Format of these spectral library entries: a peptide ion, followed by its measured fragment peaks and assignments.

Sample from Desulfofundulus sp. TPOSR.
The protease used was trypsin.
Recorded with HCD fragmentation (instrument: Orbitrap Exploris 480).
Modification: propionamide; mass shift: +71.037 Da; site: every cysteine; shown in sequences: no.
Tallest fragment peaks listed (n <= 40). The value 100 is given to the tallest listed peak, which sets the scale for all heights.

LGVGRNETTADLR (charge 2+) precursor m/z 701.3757
123.8438 4
123.9543 2
129.1030 1
158.0927 1 y1-NH3
175.1195 10 y1
271.1772 3 y2-NH3
288.1455 2
288.2043 92 y2
386.2075 2 y3-NH3
466.2798 1 b5-NH3
483.3055 2 b5
557.7822 3 b11++
597.3391 3
636.3261 2 y12-NH3++
642.3724 3
643.8598 2
652.8589 3
676.3684 5 y6
678.8878 2
679.3645 5
684.3501 2
692.3734 6 p-H2O++
692.7513 1
692.8716 17 p-NH3++
693.3602 7
695.7220 4
696.0533 3
726.3927 3 b7
806.4125 3
819.4462 3
919.4456 3 y8
999.5323 2 b10
1016.5569 2
1017.5432 2
1042.5695 3
1070.5082 2
1096.5468 1 b11-H2O
1097.5425 3
1114.5526 100 b11
1227.6367 2 b12
Certainty: good, 90%

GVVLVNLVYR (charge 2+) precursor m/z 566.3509
104.0535 9
110.0720 8
120.0814 10
129.1026 64 a2
136.0770 12 imm. Y
147.1132 7
157.0977 31 b2
175.1195 27 y1
183.1497 7
185.1659 22 int VL-CO
211.1460 14
213.1614 15 int VL
256.1664 53 b3
267.1457 6
284.1723 6
327.2040 8 int LVN
338.1844 14 y2
369.2525 10 b4
379.2055 7
401.2928 7
437.2519 12 y3
506.3094 7
548.3567 6
550.3343 8 y4
603.3588 6
664.3806 66 y5
676.3439 5
691.3471 6
695.4191 8
727.3492 6
728.4102 6
747.9018 7
749.4510 7
763.4497 100 y6
792.3973 6
842.4478 5
847.9680 5
876.5322 75 y7
975.6051 30 y8
1018.5477 7
Certainty: firm, 99%

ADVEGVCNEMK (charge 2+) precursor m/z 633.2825
129.0666 9
129.1030 5 y1-H2O
141.0668 6
147.0592 4
147.1138 8 y1
155.0821 5
159.0771 8 a2
175.1201 5
187.0725 20 b2
187.1075 7 int DV-CO
200.1043 9
201.0882 5
201.1240 10 int VE-CO
215.1041 5 int DV
229.1192 15 int VE
240.1354 7
258.1106 4
258.1468 5 a3
274.1897 5
278.1538 7 y2
286.1413 28 b3
329.1472 8
389.1879 4 y3-H2O
407.1978 4 y3
415.1837 6 b4
418.1410 10 int CNE
472.2037 6 b5
521.2415 12 y4
531.2903 5
678.2615 4 y5-NH3
695.2881 54 y5
704.3446 12
794.3562 14 y6
805.3896 28
851.3794 100 y7
936.4332 20
962.4102 16 y8-H2O
980.4225 62 y8
1065.4655 7
1079.4900 12 y9
Certainty: firm, 99%

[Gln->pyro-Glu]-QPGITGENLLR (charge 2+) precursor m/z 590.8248
143.1185 59 int GI-CO
147.1140 2
171.1141 3 int GI
175.1198 9 y1
181.0978 4 a2
183.1500 36
199.1817 21
209.0934 11 b2
211.1452 16
215.1401 3 int IT
227.1767 9
254.1509 5 int GIT-H2O
272.1616 8 int GIT
282.1833 2
288.2056 5 y2
324.2306 2
333.1951 2
351.2043 35 y6++
372.2204 17
379.1954 6 b4
401.2906 2 y3
411.2290 4
462.2412 7 b5-H2O
477.2903 2
477.7794 4 y9-H2O++
480.2469 11 b5
510.2952 5
515.3315 10 y4
575.3455 2
581.8212 4 p-H2O++
644.3809 6 y5
678.3660 3
701.3972 59 y6
720.4343 3
743.4328 67
784.4377 3 y7-H2O
785.4272 4 y7-NH3
802.4455 100 y7
953.5728 19
972.5511 8 y9
Certainty: firm, 99%